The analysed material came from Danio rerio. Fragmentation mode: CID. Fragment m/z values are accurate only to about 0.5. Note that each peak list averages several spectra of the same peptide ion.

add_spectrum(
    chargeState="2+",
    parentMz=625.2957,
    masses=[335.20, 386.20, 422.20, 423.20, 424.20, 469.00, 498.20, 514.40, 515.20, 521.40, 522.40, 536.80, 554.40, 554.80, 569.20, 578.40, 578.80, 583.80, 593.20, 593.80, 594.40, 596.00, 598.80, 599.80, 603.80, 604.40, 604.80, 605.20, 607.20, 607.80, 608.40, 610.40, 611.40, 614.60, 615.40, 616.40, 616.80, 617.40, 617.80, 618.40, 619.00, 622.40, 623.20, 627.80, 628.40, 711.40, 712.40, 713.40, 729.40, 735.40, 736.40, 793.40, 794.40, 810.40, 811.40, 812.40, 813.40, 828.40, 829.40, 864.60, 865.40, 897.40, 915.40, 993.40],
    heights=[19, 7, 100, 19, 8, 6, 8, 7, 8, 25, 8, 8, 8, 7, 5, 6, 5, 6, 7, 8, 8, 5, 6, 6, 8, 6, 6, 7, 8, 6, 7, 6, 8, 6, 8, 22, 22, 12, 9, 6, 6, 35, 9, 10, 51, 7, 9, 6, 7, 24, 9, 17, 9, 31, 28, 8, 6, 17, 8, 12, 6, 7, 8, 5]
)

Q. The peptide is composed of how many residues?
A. Its length is 11 residues.

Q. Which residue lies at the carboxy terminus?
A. Arginine, i.e. R.

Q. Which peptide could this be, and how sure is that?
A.
1) AANEELTVSC[Carbamidomethyl]R: 0.99

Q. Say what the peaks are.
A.
335.20: y2
422.20: y3
521.40: y4
622.40: y5
735.40: y6
864.60: y7
993.40: y8
554.40: y9^2
386.20: b4
515.20: b5
628.40: b6
729.40: b7
828.40: b8
915.40: b9
604.40: y5-18
498.20: b5-17
610.40: b6-18
611.40: b6-17
711.40: b7-18
712.40: b7-17
810.40: b8-18
897.40: b9-18
616.40: precursor-18^2
423.20: y3+i
522.40: y4+i
736.40: y6+i
829.40: b8+i
865.40: y7+i

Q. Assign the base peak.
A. Peak m/z 422.20 -> y3: the last 3 residues (SCR), charge 1+.

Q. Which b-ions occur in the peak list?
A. b4, b5, b6, b7, b8 and b9.

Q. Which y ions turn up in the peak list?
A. y2, y3, y4, y5, y6, y7, y8 and y9.

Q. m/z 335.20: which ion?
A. m/z 335.20: y2, the last 2 residues (CR), charge 1+.